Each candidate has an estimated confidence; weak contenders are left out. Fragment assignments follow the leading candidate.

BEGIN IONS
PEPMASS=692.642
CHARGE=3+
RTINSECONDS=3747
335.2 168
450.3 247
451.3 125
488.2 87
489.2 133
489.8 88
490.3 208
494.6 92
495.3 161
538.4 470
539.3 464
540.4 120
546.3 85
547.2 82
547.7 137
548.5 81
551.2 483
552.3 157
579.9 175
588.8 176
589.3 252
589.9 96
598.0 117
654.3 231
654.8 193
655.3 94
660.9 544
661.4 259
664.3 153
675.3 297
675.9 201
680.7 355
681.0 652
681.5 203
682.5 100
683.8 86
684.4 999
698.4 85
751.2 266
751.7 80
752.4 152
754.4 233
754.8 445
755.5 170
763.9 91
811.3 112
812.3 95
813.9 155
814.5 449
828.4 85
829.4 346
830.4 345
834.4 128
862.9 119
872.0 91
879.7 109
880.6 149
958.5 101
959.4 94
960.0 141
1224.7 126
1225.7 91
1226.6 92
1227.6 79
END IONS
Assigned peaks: {"335.2": "y2", "450.3": "y3", "551.2": "y4", "552.3": "y4 iso1", "598.0": "b7++", "660.9": "y11++", "664.3": "y5", "751.2": "y6", "813.9": "b11++"}
Proposed sequence: [+304.2071]-C[+57.0215]YQSYSTMSITDC[+57.0215]R, likely, 80%
Neutral mass: 2074.904 Da

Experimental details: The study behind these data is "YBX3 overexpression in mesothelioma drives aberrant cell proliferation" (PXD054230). Species: Homo sapiens. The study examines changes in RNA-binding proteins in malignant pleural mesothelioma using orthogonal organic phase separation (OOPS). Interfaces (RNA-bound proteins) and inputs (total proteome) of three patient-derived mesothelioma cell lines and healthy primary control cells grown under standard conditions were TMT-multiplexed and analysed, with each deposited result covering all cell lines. Recorded for this sample: material: cultured cells; extract: OOPS interface (RNA-bound proteins); mixed conditions: mesothelioma patient-derived cell lines 7T, 8T, 13T and healthy primary control cells. Digestion: trypsin. Instrument: Orbitrap Fusion Lumos; fragmentation: CID. Fragment m/z values are accurate only to about 0.5.